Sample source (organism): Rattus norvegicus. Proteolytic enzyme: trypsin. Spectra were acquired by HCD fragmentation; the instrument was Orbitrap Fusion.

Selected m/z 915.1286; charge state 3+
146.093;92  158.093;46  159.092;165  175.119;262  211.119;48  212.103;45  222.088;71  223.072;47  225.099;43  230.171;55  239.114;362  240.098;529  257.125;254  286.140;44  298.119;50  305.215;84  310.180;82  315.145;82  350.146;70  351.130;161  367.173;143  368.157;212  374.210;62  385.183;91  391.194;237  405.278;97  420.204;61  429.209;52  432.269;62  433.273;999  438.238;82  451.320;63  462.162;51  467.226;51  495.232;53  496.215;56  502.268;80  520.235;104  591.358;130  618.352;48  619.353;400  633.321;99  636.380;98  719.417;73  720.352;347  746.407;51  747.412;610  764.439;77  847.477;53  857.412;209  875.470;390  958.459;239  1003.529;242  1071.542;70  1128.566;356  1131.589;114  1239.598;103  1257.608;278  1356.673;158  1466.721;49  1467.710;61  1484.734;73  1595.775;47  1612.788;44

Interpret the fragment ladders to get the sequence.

Precursor m/z = 915.1286, charge = 3+, neutral mass = 2742.364 Da.

Beginning at water plus a proton (19.018), read the y ions from the C-terminus:
y1 175.119: +156.101 = R
y3 391.194: +216.075 = perhaps D + T, or E + S (order unknown)
y4 520.235: +129.041 = E
y5 633.321: +113.086 = L/I
y6 720.352: +87.031 = S
y7 857.412: +137.060 = H
y8 958.459: +101.047 = T
y9 1071.542: +113.083 = L/I
y10 1128.566: +57.024 = G
y11 1257.608: +129.042 = E
y12 1356.673: +99.065 = V
y13 1484.734: +128.061 = Q
y14 1612.788: +128.054 = Q
Interval from the last y ion to the full peptide (MH+): 1130.58 = a gap (residues unknown)

b series (read from the N-terminus; start 1.007, a proton):
b1 433.273: +432.266 = Q with the terminal +304.21
b2 619.353: +186.080 = W
b3 747.412: +128.059 = Q
b4 875.470: +128.058 = Q
b5 1003.529: +128.059 = Q
b6 1131.589: +128.060 = Q

Combined: (+304.21)-QWQQQQQQVEGLTHSLE<gap 216.075>R. These steps give only the mass of each gap. Leu and Ile weigh the same, so both are written L.

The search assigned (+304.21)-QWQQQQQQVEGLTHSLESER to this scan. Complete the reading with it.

- SE: calculated 216.075, observed 216.075
Its calculated mass is 2742.365 Da, and the precursor gives 2742.364.

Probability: 99%
Peak identities: 433.273 = b1 | 747.412 = b3 | 619.353 = b2 | 875.470 = b4 | 239.114 = int(TH) | 1128.566 = y10 | 720.352 = y6 | 1257.608 = y11 | 175.119 = y1 | 257.125 = int(QQ) | 1003.529 = b5 | 958.459 = y8 | 391.194 = y3 | 857.412 = y7 | 159.092 = immonium W | 1356.673 = y12 | 591.358 = a2 | 1131.589 = b6 | 520.235 = y4 | 1239.598 = y11-18 | 633.321 = y5 | 405.278 = a1 | 385.183 = int(QQQ) | 305.215 = cleaved tag | 315.145 = int(WQ) | 1484.734 = y13 | 719.417 = a3 | 1071.542 = y9 | 420.204 = y7-18^2 | 1467.710 = y13-17 | 847.477 = a4 | 429.209 = y7^2 | 467.226 = int(HSLE) | 1466.721 = y13-18 | 211.119 = int(TH-28) | 1595.775 = y14-17 | 158.093 = y1-17 | 1612.788 = y14 | 286.140 = int(VEG) | 225.099 = int(HS)